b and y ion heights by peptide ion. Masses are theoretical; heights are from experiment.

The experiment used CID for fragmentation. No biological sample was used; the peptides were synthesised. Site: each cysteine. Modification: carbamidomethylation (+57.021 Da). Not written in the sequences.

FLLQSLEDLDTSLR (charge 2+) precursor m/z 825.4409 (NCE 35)
261.160 12 b(2)
288.203 4 y(2)
374.244 9 b(3)
375.235 11 y(3)
474.735 1 y(8)²⁺
476.283 32 y(4)
502.302 14 b(4)
574.793 9 y(10)²⁺
589.334 9 b(5)
591.310 46 y(5)
638.823 12 y(11)²⁺
695.365 54 y(12)²⁺
702.419 19 b(6)
704.394 25 y(6)
751.907 2 y(13)²⁺
819.421 28 y(7)
831.461 2 b(7)
946.488 12 b(8)
948.463 100 y(8)
1059.572 15 b(9)
1061.547 40 y(9)
1148.579 91 y(10)
1174.599 18 b(10)
1275.647 9 b(11)
1276.638 32 y(11)
1362.679 2 b(12)
1389.722 13 y(12)
1475.763 2 b(13)

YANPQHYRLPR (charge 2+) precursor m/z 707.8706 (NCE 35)
235.108 9 b(2)
272.172 24 y(2)
349.151 11 b(3)
385.256 22 y(3)
421.243 4 y(6)²⁺
437.696 5 b(7)²⁺
446.203 10 b(4)
485.272 2 y(7)²⁺
515.746 17 b(8)²⁺
533.799 100 y(8)²⁺
541.357 7 y(4)
572.288 10 b(9)²⁺
574.262 10 b(5)
590.820 37 y(9)²⁺
620.815 6 b(10)²⁺
626.339 19 y(10)²⁺
711.321 3 b(6)
841.479 17 y(6)
874.384 16 b(7)
969.538 5 y(7)
1030.485 31 b(8)
1066.590 9 y(8)
1143.569 30 b(9)
1240.622 18 b(10)

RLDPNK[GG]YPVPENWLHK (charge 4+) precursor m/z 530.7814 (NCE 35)
349.193 1 y(5)²⁺
366.861 1 b(8)³⁺
385.219 40 b(3)
419.730 1 b(6)²⁺
428.224 1 y(10)³⁺
462.240 8 y(7)²⁺
501.262 3 b(7)²⁺
508.937 3 y(11)³⁺
511.775 5 y(8)²⁺
513.263 3 b(12)³⁺
560.301 11 y(9)²⁺
579.302 100 y(13)³⁺
596.315 2 b(5)
599.322 2 b(9)²⁺
617.644 2 y(14)³⁺
641.833 6 y(10)²⁺
658.671 1 b(15)³⁺
923.473 7 y(7)

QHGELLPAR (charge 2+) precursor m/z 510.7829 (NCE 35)
175.119 5 y(1)
246.156 2 y(2)
266.125 14 b(2)
323.146 2 b(3)
343.209 100 y(3)
378.224 1 y(7)²⁺
423.727 1 b(8)²⁺
446.754 14 y(8)²⁺
452.189 5 b(4)
456.293 36 y(4)
565.273 5 b(5)
569.377 34 y(5)
678.357 10 b(6)
698.420 6 y(6)
755.441 71 y(7)

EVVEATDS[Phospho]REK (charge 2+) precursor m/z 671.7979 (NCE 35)
229.118 24 b(2)
276.155 13 y(2)
328.187 12 b(3)
357.645 3 y(5)²⁺
408.168 3 y(6)²⁺
432.257 30 y(3)
443.687 25 y(7)²⁺
457.229 22 b(4)
508.208 100 y(8)²⁺
528.266 17 b(5)
534.224 5 b(9)²⁺
557.742 96 y(9)²⁺
598.745 17 b(10)²⁺
599.255 54 y(4)
607.277 18 y(10)²⁺
629.314 18 b(6)
714.282 11 y(5)
744.341 20 b(7)
815.329 36 y(6)
886.367 35 y(7)
911.339 2 b(8)
1015.409 13 y(8)
1067.441 3 b(9)
1114.478 4 y(9)
1196.483 18 b(10)
1213.546 2 y(10)

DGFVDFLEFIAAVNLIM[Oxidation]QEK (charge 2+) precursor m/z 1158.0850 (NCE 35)
404.214 8 y(3)
419.193 1 b(4)
534.219 3 b(5)
551.249 28 y(4)
566.805 3 y(10)²⁺
664.333 16 y(5)
681.288 4 b(6)
696.881 2 y(12)²⁺
761.403 1 y(13)²⁺
777.417 14 y(6)
794.372 6 b(7)
817.945 2 y(14)²⁺
891.460 100 y(7)
923.415 20 b(8)
990.529 57 y(8)
998.527 5 y(17)²⁺
1061.566 85 y(9)
1070.483 33 b(9)
1072.061 6 y(18)²⁺
1100.572 1 y(19)²⁺
1132.603 100 y(10)
1183.567 31 b(10)
1245.687 32 y(11)
1254.604 41 b(11)
1325.641 41 b(12)
1392.755 20 y(12)
1424.710 49 b(13)
1521.798 21 y(13)
1538.753 2 b(14)
1634.882 6 y(14)
1651.837 14 b(15)
1764.921 20 b(16)
1896.978 2 y(16)
1911.956 10 b(17)

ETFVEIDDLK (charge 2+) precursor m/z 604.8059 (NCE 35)
231.098 3 b(2)
260.197 9 y(2)
375.224 9 y(3)
378.166 4 b(3)
416.227 1 y(7)²⁺
477.234 6 b(4)
490.251 59 y(4)
540.285 2 y(9)²⁺
719.361 3 b(6)
732.377 100 y(6)
831.446 22 y(7)
834.388 2 b(7)
949.415 3 b(8)
978.514 17 y(8)
1062.499 2 b(9)
1079.562 1 y(9)

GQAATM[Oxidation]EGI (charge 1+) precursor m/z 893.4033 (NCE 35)
318.166 2 y(3)
328.162 2 b(4)
429.209 7 b(5)
465.201 37 y(4)
566.249 62 y(5)
576.245 38 b(6)
637.286 34 y(6)
705.287 79 b(7)
708.323 100 y(7)
762.309 45 b(8)

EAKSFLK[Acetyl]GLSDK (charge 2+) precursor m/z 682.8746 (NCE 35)
201.087 1 b(2)
262.140 9 y(2)
329.182 5 b(3)
345.195 2 y(6)²⁺
349.172 25 y(3)
401.737 1 y(7)²⁺
416.214 8 b(4)
423.740 8 b(7)²⁺
452.250 2 b(8)²⁺
462.256 7 y(4)
519.277 60 y(5)
552.308 2 b(10)²⁺
563.282 3 b(5)
582.835 74 y(10)²⁺
609.822 7 b(11)²⁺
618.353 58 y(11)²⁺
676.366 4 b(6)
689.383 24 y(6)
802.467 33 y(7)
846.472 19 b(7)
949.535 45 y(8)
1016.578 13 b(9)
1036.567 100 y(9)
1103.609 7 b(10)
1164.662 7 y(10)
1218.636 33 b(11)
1235.699 3 y(11)